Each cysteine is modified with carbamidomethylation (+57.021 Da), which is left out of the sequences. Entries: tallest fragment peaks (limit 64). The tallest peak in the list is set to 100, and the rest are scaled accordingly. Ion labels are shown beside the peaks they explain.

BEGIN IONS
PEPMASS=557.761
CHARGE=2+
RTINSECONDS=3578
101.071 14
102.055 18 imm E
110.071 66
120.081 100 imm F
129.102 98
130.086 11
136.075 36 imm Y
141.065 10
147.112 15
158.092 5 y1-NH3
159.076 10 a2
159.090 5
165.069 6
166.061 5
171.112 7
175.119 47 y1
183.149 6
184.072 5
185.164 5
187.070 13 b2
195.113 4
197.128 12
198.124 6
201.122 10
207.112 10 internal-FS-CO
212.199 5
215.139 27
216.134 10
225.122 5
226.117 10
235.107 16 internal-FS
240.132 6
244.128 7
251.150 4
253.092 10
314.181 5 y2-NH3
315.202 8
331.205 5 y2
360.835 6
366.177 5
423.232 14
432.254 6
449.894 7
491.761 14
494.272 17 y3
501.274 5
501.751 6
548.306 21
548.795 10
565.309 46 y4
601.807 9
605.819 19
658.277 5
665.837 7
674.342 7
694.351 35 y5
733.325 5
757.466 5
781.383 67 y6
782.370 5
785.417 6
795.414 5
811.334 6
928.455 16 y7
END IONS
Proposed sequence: ADFSEAYK[Formyl]R, probability 90%
PTMs: formylation on K8 | Elemental formula: C49H71N13O17 | Calculated monoisotopic mass: 1113.5091 Da | Bonds covered: 7 of 8 | From protein: 2',3'-cyclic-nucleotide 3'-phosphodiesterase (Cnp, P16330) | Position in protein: 94-102 | Organism: Mus musculus

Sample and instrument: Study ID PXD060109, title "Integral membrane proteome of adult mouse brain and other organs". The sample was sourced from Mus musculus. Experimental condition: genotype: wild type; material: forebrain; extract: integral membrane fraction (carbonate-extracted); time: adult. Digestion protease: trypsin.